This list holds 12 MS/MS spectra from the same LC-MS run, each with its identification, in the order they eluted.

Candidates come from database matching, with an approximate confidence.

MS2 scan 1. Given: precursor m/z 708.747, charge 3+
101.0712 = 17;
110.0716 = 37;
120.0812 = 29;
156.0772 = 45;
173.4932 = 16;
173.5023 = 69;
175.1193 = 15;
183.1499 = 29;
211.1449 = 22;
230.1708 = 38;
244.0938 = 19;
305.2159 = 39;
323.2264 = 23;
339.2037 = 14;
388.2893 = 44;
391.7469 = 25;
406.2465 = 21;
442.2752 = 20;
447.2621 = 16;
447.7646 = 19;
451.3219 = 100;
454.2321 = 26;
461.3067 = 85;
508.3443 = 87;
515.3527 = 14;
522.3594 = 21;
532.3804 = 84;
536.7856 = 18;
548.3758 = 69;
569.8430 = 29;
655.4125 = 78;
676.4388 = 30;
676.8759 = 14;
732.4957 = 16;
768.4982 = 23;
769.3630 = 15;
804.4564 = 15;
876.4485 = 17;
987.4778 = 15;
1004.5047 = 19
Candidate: VK(tmtpro)PLQDQNELFGK(tmtpro)
Confidence: 90%
Close rivals: n/a
Neutral mass: 2123.219 Da | Order taken from the database: V1-K2, P3-E9
What each peak is:
101.0712	imm Q
120.0812	imm F
305.2159	whole tag
339.2037	internal PLQ
451.3219	y1+
454.2321	internal PLQD
508.3443	y2+
515.3527	b2-NH3+
532.3804	b2+
655.4125	y3+
768.4982	y4+

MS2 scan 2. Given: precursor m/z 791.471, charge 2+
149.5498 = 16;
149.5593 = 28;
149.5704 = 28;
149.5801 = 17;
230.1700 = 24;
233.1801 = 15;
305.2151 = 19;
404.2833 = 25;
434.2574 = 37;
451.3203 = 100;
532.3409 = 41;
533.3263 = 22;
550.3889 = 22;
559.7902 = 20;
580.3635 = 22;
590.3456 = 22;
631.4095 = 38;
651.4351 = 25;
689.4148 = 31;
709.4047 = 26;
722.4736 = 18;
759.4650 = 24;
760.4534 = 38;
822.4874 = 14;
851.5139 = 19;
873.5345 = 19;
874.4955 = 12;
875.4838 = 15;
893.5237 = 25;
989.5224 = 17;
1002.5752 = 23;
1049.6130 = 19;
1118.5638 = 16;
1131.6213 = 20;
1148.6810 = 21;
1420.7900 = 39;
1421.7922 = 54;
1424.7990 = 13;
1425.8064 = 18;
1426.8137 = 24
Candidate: (tmtpro)-EVGVALQ(deam)EK(tmtpro)
Confidence: 99%
Close rivals: n/a
Neutral mass: 1580.927 Da | Order taken from the database: none
What each peak is:
305.2151	whole tag
434.2574	b1+
451.3203	y1+
533.3263	b2+
580.3635	y2+
590.3456	b3+
689.4148	b4+
709.4047	y3+
760.4534	b5+
822.4874	y4+
873.5345	b6+
893.5237	y5+
1002.5752	b7+
1049.6130	y7+
1131.6213	b8+
1148.6810	y8+

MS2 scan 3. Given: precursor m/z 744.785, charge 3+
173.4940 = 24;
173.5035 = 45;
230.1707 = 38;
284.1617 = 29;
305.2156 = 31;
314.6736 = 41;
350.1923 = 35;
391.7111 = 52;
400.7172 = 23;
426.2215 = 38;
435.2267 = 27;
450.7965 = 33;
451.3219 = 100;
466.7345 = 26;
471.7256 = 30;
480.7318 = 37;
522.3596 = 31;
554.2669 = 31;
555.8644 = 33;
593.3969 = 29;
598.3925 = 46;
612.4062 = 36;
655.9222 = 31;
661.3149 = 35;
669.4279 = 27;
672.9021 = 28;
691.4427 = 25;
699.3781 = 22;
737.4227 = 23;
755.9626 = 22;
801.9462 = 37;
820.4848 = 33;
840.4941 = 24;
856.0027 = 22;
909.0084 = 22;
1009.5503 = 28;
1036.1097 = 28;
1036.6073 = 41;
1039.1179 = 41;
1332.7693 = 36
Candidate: (tmtpro)-YK(tmtpro)PLLSAEEAAK(tmtpro)
Confidence: 99%
Close rivals: n/a
Neutral mass: 2231.333 Da | Order taken from the database: Y1-K2, P3-L4
What each peak is:
305.2156	whole tag
450.7965	b2++
451.3219	y1+
522.3596	y2+
555.8644	b4++
593.3969	y3+
612.4062	b5++
655.9222	b6++
691.4427	b7++
755.9626	b8++
820.4848	b9++
856.0027	b10++
1009.5503	y7+
1332.7693	y10+

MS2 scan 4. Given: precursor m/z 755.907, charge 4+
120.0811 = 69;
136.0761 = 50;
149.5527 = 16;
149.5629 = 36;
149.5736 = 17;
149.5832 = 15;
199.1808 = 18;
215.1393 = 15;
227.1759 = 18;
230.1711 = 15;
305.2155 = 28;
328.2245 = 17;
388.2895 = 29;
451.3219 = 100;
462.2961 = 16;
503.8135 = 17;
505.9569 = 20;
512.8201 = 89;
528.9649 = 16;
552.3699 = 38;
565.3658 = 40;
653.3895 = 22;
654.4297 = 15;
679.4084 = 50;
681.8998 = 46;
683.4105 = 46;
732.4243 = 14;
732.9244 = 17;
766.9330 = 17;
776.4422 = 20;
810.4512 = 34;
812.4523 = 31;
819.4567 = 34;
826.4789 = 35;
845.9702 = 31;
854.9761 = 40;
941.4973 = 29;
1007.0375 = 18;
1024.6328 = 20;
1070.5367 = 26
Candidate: (tmtpro)-K(tmtpro)GETPPSGTSSAFSSYFNNK(tmtpro) via the M+2 peak
Confidence: 99%
Close rivals: n/a
Neutral mass: 3019.599 Da (M+2 peak) | Order taken from the database: K1-E3, P5-S7, F13-Y16
What each peak is:
120.0811	imm F
136.0761	imm Y
305.2155	whole tag
451.3219	y1+
462.2961	b3++
503.8135	b4-H2O++
512.8201	b4++
565.3658	y2+
653.3895	b7++
679.4084	y3+
681.8998	b8++
732.4243	b9++
732.9244	b9++ 13C
766.9330	b10-H2O++
810.4512	b11-H2O++
819.4567	b11++
826.4789	y4+
845.9702	b12-H2O++
854.9761	b12++
1007.0375	b15-NH3++
1024.6328	b4+

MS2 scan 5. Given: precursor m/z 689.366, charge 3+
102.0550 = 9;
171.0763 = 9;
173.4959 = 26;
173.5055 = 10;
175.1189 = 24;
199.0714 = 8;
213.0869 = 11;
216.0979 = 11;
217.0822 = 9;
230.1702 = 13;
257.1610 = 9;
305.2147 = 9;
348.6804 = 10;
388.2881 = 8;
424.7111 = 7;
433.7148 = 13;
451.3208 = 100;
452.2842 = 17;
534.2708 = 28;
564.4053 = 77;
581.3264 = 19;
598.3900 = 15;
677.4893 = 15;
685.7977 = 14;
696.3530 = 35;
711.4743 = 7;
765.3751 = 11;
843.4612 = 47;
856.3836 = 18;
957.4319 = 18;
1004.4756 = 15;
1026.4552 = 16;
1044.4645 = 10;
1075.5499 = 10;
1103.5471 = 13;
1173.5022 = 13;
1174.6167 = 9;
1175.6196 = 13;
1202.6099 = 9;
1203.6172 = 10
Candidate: (tmtpro)-FEDC(cam)TSENTLIK(tmtpro) via the M+1 peak
Confidence: 99%
Close rivals: n/a
Neutral mass: 2065.076 Da (M+1 peak) | Order taken from the database: N8-T9
What each peak is:
102.0550	imm E
199.0714	internal SE-H2O
216.0979	internal NT
217.0822	internal SE
305.2147	whole tag
451.3208	y1+
452.2842	b1+
564.4053	y2+
581.3264	b2+
677.4893	y3+
696.3530	b3+
856.3836	b4+
957.4319	b5+
1026.4552	b6-H2O+
1044.4645	b6+
1173.5022	b7+

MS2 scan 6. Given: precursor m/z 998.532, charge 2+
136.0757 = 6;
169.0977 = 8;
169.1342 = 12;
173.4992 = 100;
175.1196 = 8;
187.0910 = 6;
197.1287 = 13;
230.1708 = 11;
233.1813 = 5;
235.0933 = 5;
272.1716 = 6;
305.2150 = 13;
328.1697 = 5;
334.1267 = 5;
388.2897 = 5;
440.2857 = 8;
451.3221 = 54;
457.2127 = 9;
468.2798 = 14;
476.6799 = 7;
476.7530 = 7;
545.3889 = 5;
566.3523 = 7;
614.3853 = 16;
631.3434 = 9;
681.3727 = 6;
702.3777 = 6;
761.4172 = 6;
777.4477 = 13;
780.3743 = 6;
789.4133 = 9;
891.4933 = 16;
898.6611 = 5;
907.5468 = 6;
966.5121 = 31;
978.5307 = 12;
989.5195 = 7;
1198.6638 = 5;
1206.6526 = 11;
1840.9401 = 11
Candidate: (tmtpro)-YYASPSDLLDDK(tmtpro) via the M+1 peak
Confidence: 99%
Close rivals: n/a
Neutral mass: 1995.049 Da (M+1 peak) | Order taken from the database: P5-D7
What each peak is:
136.0757	imm Y
305.2150	whole tag
440.2857	a1+
451.3221	y1+
468.2798	b1+
566.3523	y2+
631.3434	b2+
681.3727	y3+
702.3777	b3+
761.4172	a4+
789.4133	b4+
907.5468	y5+
989.5195	parent-NH3++
1206.6526	y8+

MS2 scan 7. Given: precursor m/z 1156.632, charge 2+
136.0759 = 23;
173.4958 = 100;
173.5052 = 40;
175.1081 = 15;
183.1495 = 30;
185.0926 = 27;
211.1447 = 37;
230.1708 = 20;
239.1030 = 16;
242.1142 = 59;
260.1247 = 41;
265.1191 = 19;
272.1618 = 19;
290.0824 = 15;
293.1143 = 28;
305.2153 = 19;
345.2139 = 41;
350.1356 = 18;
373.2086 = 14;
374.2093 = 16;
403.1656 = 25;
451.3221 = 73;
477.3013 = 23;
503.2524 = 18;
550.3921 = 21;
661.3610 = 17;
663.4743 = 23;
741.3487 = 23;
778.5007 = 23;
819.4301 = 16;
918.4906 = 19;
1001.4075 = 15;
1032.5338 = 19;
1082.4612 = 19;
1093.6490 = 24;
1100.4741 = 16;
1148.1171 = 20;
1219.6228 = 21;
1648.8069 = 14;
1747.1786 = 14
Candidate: (tmtpro)-NNQGTVNWSVEDIVK(tmtpro) via the M+1 peak
Confidence: 99%
Close rivals: n/a
Neutral mass: 2311.249 Da (M+1 peak) | Order taken from the database: N1-Q3, G4-T5, S9-E11
What each peak is:
305.2153	whole tag
451.3221	y1+
550.3921	y2+
661.3610	b3+
663.4743	y3+
778.5007	y4+
819.4301	b5+
918.4906	b6+
1032.5338	b7+
1093.6490	y7+
1648.8069	b12+

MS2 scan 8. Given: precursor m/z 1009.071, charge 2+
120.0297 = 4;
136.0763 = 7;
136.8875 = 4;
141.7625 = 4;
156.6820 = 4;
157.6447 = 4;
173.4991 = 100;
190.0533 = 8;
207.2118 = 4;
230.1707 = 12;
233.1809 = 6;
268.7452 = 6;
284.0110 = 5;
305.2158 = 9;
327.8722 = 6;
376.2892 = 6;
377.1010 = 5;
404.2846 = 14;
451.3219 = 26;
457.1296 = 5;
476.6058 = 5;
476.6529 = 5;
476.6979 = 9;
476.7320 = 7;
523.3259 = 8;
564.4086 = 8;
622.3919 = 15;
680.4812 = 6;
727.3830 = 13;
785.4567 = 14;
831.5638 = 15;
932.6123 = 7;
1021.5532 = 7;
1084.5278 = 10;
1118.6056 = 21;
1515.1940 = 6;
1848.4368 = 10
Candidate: (tmtpro)-VYC(cam)LEDTPVALK(tmtpro) via the M+1 peak
Confidence: 99%
Close rivals: n/a
Neutral mass: 2016.127 Da (M+1 peak) | Order taken from the database: Y2-C3, L4-D6, P8-A10
What each peak is:
136.0763	imm Y
305.2158	whole tag
376.2892	a1+
404.2846	b1+
451.3219	y1+
564.4086	y2+
727.3830	b3+
831.5638	y5+
932.6123	y6+
1084.5278	b6+

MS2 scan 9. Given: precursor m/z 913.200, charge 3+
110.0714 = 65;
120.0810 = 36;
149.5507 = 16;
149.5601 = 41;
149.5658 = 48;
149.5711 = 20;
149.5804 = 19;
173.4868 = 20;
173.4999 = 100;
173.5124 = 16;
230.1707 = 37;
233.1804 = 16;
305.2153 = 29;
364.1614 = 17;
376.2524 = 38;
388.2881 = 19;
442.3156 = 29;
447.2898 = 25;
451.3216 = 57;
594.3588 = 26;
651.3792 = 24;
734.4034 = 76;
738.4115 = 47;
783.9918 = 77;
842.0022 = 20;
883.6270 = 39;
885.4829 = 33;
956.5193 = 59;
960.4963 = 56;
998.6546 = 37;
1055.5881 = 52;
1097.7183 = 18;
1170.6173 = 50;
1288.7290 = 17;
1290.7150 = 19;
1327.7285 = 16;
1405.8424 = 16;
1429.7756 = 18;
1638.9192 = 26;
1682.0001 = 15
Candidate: (tmtpro)-AAFGSFAVN(deam)GPTTLVDK(tmtpro)K(tmtpro) via the M+1 peak
Confidence: 90%
Close rivals: n/a
Neutral mass: 2736.578 Da (M+1 peak) | Order taken from the database: G10-L14
What each peak is:
120.0810	imm F
305.2153	whole tag
376.2524	b1+
442.3156	y2++
447.2898	b2+
451.3216	y1+
594.3588	b3+
651.3792	b4+
738.4115	b5+
783.9918	y9++
883.6270	y2+
885.4829	b6+
956.5193	b7+
998.6546	y3+
1055.5881	b8+
1097.7183	y4+
1170.6173	b9+
1682.0001	y10+

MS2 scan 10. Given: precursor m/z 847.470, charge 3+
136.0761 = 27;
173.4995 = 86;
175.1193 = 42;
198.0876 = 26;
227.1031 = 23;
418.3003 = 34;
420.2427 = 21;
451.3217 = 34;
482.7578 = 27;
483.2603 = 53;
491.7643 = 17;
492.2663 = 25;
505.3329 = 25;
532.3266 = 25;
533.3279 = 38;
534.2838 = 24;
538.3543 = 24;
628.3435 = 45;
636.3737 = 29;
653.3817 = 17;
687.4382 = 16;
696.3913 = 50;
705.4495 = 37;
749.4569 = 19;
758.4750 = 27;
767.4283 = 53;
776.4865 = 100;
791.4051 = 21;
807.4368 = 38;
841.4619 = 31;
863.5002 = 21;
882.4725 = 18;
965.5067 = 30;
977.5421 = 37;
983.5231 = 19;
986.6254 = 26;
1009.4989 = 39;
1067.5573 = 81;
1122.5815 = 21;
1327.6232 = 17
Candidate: (tmtpro)-LSLSAPLTTN(deam)GLPESTDSK(tmtpro)
Confidence: 85%
Close rivals: n/a
Neutral mass: 2539.388 Da | Order taken from the database: L3-S4, P6-L7, T8-L12, P13-E14, S15-T16
What each peak is:
418.3003	b1+
451.3217	y1+
505.3329	b2+
534.2838	y7++
538.3543	y2+
653.3817	y3+
687.4382	b4-H2O+
705.4495	b4+
758.4750	b5-H2O+
776.4865	b5+
841.4619	y5+
986.6254	b7+
1067.5573	y7+

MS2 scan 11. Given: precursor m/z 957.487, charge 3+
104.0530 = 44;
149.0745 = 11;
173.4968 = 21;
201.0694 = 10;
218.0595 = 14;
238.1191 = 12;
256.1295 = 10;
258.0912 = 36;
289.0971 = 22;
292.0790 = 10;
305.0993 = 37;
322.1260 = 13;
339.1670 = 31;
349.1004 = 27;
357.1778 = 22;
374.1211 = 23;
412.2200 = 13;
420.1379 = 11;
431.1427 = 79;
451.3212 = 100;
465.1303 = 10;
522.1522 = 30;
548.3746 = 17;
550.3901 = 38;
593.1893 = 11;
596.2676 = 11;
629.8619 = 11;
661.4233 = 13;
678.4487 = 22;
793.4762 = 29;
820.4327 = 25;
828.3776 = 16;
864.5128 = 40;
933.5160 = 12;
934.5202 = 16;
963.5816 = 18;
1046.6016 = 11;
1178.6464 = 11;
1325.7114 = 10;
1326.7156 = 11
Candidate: (tmtpro)-C(cam)GAPSATMPATAETQEVADQVK(tmtpro)
Confidence: 90%
Close rivals: n/a
Neutral mass: 2869.439 Da | Order taken from the database: C1-E16
What each peak is:
104.0530	imm M
238.1191	internal APS-H2O
256.1295	internal APS
339.1670	internal QEV-H2O
357.1778	internal QEV
451.3212	y1+
550.3901	y2+
661.4233	y3-NH3+
678.4487	y3+
793.4762	y4+
864.5128	y5+
963.5816	y6+

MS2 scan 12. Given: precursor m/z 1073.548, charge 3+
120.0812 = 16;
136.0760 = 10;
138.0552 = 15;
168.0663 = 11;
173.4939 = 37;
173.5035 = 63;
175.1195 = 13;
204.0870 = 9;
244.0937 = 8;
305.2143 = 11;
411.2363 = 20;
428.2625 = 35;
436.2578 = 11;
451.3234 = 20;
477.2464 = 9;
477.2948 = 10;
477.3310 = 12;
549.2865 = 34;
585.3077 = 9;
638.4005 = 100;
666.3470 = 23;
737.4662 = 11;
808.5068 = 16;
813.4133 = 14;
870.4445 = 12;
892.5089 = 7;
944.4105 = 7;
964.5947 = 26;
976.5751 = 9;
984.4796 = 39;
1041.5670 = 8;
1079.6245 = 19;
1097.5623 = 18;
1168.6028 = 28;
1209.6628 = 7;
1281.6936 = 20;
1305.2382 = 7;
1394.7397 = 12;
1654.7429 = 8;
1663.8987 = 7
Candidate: (tmtpro)-MTEFGNLALIDQDAGEEN(deam)GVAVPLPGVR via the M+1 peak
Confidence: 90%
Close rivals: n/a
Neutral mass: 3217.622 Da (M+1 peak) | Order taken from the database: T2-E3, I10-E17, G19-V20, P23-L24, P25-V27
What each peak is:
120.0812	imm F
175.1195	y1+
244.0937	internal DQ
305.2143	whole tag
411.2363	y4-NH3+
428.2625	y4+
436.2578	b1+
638.4005	y6+
666.3470	b3+
737.4662	y7+
808.5068	y8+
813.4133	b4+
870.4445	b5+
964.5947	y10+
984.4796	b6+
1079.6245	y11+
1097.5623	b7+
1168.6028	b8+
1281.6936	b9+

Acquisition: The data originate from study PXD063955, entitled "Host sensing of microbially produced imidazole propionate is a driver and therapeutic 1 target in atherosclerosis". The sample material stems from Mus musculus. Protease for the digest: trypsin. Instrument and fragmentation method: Orbitrap Fusion, HCD.